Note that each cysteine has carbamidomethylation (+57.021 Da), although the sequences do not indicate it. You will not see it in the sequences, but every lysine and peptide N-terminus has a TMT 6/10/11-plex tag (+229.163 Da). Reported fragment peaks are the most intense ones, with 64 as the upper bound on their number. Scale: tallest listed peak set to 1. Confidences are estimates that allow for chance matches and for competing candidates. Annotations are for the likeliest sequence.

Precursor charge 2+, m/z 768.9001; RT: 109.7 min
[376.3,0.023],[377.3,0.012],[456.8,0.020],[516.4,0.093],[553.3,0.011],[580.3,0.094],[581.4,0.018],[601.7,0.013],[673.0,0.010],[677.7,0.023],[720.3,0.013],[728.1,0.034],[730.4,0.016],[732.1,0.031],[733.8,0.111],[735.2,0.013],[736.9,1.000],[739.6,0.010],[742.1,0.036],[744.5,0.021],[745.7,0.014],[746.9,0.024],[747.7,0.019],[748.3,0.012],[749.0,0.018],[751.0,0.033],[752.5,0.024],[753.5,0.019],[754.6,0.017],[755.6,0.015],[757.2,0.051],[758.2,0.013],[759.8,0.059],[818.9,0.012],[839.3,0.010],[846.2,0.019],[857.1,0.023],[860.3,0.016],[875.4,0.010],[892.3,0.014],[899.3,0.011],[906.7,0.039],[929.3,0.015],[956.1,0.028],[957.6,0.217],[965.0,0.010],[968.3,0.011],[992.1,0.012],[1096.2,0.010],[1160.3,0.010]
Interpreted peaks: 376.3 y1, 580.3 y3, 752.5 y5, 957.6 b7, 759.8 prec-H2O^2
Putative peptide: FGFGFGN(deam)GM(ox)K
Estimated confidence: firm
Formula: C66[13C]8H107N13[15N]2O18S; Matched intensity: 17%; Cleavages seen: 3 of 9; Protein match: A-kinase anchor protein 8-like (AKAP8L, Q9ULX6); Protein positions: 248-257; Organism: Homo sapiens; Precursor neutral mass: 1535.786 Da; Stretches of unproven order: F1-F5, G6-N7, G8-M9

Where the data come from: Material from Homo sapiens was analysed. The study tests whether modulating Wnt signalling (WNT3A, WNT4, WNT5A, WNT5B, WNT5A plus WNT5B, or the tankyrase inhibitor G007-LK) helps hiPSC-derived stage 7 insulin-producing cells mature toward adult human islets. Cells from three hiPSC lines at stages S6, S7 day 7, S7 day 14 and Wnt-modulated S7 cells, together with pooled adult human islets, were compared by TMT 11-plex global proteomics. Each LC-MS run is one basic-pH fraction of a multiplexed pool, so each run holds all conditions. Proteolytic enzyme: trypsin. Tandem mass spectra were obtained on Orbitrap Fusion by means of CID fragmentation. MS2 resolution: low (0.5 m/z tolerance).